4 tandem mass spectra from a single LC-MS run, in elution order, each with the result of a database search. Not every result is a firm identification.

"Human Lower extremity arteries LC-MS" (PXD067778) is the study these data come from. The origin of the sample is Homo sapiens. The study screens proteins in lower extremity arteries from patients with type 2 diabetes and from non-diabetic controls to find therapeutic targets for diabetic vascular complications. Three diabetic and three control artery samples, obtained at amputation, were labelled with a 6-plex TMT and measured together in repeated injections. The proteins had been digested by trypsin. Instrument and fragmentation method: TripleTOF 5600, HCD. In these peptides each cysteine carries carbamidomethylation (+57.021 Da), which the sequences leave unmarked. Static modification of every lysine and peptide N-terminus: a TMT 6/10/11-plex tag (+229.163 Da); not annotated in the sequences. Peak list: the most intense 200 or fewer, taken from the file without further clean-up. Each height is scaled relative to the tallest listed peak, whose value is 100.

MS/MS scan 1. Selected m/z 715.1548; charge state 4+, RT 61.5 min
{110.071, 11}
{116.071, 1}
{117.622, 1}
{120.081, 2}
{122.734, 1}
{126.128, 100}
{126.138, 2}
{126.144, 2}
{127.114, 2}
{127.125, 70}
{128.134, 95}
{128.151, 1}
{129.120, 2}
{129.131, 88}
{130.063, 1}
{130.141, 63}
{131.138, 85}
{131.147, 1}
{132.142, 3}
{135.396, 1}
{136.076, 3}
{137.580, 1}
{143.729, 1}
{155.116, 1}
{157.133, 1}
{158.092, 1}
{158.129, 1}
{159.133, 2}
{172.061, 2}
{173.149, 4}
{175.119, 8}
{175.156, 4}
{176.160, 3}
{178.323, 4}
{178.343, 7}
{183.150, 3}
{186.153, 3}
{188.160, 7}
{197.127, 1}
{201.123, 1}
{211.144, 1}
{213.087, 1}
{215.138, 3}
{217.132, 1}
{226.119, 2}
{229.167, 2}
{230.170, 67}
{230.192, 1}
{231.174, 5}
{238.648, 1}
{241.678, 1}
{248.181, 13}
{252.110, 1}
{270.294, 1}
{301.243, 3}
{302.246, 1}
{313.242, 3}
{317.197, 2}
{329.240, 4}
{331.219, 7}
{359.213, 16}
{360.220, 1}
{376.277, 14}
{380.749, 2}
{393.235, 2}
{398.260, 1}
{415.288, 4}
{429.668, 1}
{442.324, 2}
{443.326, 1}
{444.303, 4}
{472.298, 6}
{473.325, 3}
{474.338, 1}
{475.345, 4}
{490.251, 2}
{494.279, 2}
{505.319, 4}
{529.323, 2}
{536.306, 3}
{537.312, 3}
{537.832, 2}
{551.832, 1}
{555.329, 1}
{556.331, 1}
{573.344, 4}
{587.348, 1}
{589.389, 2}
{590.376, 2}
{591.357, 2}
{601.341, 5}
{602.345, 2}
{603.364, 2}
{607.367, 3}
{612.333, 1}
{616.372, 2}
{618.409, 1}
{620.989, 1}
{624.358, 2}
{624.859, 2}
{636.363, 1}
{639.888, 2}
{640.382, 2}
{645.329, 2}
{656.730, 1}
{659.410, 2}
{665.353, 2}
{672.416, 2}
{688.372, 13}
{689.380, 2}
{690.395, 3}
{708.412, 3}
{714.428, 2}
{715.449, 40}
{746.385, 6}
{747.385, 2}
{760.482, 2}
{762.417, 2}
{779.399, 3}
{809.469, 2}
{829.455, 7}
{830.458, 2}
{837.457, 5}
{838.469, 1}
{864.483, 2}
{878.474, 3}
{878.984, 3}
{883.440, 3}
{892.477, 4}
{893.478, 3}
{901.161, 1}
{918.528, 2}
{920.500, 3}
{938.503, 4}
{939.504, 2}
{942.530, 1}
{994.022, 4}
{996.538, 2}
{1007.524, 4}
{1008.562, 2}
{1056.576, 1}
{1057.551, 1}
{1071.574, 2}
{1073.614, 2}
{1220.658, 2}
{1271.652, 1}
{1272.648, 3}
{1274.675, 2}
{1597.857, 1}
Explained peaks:
- 376.277: y1+
- 536.306: y2+
- 665.353: y3+
- 779.399: y4+
- 892.477: y5+
- 878.474: y10++
- 762.417: y13+++
- 359.213: b1+
- 472.298: b2+
- 573.344: b3+
- 688.372: b4+
- 551.832: b6++
- 555.329: b3-H2O+
- 591.357: b7-H2O++
- 331.219: a1+
- 444.303: a2+
- 659.410: internal-GKPF
- 864.483: internal-PFFKD
- 120.081: imm. F
- 230.170: tag ion
- 126.128: reporter
- 127.125: reporter
- 128.134: reporter
- 129.131: reporter
- 130.141: reporter
- 131.138: reporter
- 131.147: reporter
- 132.142: reporter 13C
- 231.174: tag ion 13C
- 360.220: b1+ 13C
- 689.380: b4+ 13C
- 893.478: y5+ 13C
Match: EITN(deam)GKPFFKDINECK (confidence 0.99)
Elemental formula: C118[13C]16H213N25[15N]4O36S; From protein: Fibrillin-1 (FBN1, P35555); Organism: Homo sapiens

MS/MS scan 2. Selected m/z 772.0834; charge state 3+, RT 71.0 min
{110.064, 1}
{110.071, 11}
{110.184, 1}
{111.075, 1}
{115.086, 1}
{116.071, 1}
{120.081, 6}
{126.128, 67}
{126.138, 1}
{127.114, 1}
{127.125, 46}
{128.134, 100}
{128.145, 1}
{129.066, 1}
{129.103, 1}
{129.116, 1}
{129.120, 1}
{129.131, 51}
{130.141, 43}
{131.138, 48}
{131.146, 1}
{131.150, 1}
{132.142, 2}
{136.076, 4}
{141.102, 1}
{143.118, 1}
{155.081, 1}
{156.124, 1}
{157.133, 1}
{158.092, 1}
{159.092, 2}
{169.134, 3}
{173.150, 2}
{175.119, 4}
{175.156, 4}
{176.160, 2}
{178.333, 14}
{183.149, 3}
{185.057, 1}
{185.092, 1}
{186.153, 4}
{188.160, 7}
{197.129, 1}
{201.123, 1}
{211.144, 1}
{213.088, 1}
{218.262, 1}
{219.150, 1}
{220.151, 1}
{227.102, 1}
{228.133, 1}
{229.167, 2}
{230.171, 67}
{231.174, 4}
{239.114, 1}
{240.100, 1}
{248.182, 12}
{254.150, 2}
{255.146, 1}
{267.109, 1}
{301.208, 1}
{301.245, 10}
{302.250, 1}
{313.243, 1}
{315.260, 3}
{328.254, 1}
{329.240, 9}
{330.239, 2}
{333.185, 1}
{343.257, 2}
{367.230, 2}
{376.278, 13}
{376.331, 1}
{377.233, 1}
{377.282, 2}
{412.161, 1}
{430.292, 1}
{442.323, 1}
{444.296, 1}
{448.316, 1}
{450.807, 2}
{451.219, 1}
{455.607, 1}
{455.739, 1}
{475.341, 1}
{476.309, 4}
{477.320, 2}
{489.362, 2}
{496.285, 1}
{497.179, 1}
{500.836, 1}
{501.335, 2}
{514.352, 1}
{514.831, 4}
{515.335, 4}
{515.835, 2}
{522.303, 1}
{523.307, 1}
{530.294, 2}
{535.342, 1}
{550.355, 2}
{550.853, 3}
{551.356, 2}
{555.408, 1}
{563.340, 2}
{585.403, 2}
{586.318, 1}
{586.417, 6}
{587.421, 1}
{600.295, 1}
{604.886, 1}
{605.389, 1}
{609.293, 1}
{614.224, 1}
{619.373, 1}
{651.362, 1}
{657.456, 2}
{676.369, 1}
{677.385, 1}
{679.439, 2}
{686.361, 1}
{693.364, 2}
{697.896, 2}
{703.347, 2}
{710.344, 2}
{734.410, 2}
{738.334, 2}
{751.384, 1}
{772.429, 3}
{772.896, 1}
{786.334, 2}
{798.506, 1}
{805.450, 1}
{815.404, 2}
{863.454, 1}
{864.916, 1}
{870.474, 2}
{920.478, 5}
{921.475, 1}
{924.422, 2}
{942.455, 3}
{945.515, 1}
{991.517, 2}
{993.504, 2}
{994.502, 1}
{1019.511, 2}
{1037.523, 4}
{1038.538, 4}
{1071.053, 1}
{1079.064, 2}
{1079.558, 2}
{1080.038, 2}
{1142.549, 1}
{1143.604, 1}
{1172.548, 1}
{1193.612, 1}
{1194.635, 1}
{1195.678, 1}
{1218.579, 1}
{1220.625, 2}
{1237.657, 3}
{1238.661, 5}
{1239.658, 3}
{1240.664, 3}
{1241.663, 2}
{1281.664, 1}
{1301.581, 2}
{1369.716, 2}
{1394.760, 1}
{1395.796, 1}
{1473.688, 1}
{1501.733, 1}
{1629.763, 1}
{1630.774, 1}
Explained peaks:
- 376.278: y1+
- 489.362: y2+
- 586.417: y3+
- 657.456: y4+
- 1194.635: y9+
- 1281.664: y10+
- 1394.760: y11+
- 697.896: y11++
- 993.504: y17++
- 329.240: b1+
- 476.309: b2+
- 563.340: b3+
- 677.385: b4+
- 734.410: b5+
- 805.450: b6+
- 920.478: b7+
- 301.245: a1+
- 448.316: a2+
- 535.342: a3+
- 120.081: imm. F
- 230.171: tag ion
- 126.128: reporter
- 127.125: reporter
- 128.134: reporter
- 129.131: reporter
- 130.141: reporter
- 131.138: reporter
- 131.146: reporter
- 131.150: reporter
- 132.142: reporter 13C
- 231.174: tag ion 13C
- 302.250: a1+ 13C
- 377.282: y1+ 13C
- 587.421: y3+ 13C
- 921.475: b7+ 13C
Match: VFSNGADLSGVTEEAPLK plus a sodium ion in place of a proton (+21.982 Da), site not determined (confidence 0.90)
From protein: Alpha-1-antitrypsin (SERPINA1, P01009); Organism: Homo sapiens

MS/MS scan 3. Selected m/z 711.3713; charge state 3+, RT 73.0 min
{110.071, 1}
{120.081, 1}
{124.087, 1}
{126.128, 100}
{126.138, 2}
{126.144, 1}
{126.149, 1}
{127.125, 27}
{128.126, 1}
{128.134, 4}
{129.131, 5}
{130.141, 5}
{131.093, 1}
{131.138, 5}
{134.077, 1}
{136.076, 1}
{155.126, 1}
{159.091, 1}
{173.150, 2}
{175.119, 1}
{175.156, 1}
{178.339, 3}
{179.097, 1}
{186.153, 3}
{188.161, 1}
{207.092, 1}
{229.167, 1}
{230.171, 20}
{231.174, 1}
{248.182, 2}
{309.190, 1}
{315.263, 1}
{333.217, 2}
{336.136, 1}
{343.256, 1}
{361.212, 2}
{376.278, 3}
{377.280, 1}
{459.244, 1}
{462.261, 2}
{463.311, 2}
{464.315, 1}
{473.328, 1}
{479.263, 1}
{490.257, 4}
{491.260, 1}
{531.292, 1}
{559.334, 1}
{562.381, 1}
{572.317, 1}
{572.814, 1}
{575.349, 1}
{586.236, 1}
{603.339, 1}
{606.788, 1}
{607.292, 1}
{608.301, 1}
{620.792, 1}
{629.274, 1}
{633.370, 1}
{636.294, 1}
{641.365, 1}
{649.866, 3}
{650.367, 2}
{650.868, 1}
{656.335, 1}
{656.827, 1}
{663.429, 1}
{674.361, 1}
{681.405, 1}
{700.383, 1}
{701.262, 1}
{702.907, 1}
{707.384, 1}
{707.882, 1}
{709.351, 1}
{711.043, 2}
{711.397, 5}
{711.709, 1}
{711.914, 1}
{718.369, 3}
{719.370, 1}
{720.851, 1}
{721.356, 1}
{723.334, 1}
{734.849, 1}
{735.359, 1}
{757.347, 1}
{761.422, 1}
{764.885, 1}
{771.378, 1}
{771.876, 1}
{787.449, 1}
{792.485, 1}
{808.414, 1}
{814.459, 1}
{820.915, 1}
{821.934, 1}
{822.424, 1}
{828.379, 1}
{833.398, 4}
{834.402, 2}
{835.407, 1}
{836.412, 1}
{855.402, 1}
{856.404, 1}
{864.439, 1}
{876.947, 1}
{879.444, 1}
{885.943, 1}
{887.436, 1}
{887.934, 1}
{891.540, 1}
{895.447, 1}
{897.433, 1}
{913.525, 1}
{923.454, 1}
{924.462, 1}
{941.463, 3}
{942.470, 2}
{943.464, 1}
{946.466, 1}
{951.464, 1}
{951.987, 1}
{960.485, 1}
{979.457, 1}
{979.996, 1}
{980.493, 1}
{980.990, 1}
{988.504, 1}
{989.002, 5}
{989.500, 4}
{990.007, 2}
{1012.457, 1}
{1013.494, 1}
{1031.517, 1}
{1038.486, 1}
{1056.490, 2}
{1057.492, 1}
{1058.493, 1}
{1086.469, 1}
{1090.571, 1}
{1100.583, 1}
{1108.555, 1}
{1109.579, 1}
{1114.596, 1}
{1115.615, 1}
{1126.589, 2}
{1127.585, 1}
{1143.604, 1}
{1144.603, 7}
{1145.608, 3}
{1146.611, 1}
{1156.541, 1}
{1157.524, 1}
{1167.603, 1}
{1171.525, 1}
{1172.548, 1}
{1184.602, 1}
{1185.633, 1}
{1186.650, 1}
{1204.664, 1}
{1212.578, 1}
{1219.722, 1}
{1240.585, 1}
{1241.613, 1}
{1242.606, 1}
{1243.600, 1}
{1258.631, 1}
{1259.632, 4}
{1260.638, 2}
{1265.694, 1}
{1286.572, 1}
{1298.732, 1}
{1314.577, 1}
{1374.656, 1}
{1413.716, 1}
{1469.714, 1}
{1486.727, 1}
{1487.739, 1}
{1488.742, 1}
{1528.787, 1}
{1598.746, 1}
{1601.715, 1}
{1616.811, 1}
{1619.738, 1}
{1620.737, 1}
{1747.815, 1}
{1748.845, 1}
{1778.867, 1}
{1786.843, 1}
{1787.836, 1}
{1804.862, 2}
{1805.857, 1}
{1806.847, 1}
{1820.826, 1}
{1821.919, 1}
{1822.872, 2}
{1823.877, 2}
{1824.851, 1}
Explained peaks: none
Match: no reliable match

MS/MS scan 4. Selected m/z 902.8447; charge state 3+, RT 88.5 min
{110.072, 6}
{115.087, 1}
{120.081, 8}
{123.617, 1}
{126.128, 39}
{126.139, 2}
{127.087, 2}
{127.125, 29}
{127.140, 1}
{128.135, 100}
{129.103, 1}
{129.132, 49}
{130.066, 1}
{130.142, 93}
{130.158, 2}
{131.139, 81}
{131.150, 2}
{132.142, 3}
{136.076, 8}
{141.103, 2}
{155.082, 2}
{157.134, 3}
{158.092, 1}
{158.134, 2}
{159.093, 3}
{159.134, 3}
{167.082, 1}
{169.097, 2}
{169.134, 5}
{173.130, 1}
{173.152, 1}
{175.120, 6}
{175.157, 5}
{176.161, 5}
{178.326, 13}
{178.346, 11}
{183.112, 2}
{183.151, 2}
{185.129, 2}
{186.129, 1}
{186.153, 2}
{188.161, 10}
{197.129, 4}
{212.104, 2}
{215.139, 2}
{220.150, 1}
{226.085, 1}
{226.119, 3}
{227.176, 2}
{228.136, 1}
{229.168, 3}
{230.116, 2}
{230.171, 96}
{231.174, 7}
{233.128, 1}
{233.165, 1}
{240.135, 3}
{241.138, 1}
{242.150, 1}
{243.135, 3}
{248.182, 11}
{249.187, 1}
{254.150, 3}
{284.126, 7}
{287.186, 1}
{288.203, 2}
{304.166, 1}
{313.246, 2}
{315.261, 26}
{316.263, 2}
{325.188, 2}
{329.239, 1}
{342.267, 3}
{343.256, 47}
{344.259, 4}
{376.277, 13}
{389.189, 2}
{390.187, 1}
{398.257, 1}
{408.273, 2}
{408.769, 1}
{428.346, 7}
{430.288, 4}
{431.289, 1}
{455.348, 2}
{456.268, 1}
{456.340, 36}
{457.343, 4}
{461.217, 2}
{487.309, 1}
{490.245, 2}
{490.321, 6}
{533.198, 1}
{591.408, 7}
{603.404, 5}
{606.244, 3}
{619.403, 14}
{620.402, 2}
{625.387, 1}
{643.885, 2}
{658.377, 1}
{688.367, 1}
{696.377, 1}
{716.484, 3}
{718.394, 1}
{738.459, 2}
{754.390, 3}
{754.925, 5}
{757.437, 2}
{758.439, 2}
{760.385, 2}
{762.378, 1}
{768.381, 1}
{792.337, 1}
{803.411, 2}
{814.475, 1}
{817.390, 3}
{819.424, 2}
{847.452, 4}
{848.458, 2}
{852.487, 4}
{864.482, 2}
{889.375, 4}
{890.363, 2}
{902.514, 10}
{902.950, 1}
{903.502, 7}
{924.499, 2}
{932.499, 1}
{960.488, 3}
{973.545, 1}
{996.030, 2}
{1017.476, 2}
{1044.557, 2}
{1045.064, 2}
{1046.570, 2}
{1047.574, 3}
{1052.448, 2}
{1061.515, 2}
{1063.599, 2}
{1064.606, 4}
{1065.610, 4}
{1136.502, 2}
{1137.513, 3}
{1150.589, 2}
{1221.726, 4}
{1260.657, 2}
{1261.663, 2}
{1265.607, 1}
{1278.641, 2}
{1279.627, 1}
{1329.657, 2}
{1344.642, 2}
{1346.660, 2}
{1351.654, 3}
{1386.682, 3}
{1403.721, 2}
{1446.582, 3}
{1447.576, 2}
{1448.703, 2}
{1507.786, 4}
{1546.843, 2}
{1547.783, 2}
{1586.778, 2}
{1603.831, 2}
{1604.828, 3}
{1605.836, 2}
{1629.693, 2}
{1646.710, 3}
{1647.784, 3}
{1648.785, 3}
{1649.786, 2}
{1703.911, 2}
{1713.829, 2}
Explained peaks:
- 376.277: y1+
- 490.321: y2+
- 603.404: y3+
- 716.484: y4+
- 852.487: y13++
- 996.030: y16++
- 1044.557: y17++
- 343.256: b1+
- 456.340: b2+
- 619.403: b3+
- 315.261: a1+
- 428.346: a2+
- 591.408: a3+
- 254.150: internal-PVG
- 284.126: internal-PAD
- 136.076: imm. Y
- 230.171: tag ion
- 126.128: reporter
- 127.125: reporter
- 128.135: reporter
- 129.132: reporter
- 130.142: reporter
- 131.139: reporter
- 131.150: reporter
- 132.142: reporter 13C
- 231.174: tag ion 13C
- 316.263: a1+ 13C
- 344.259: b1+ 13C
- 457.343: b2+ 13C
- 620.402: b3+ 13C
- 1045.064: y17++ 13C
Match: LLYPADTPVGNDQLLEILNK + a sodium ion in place of a proton (+21.982 Da) (site open) (confidence 0.40)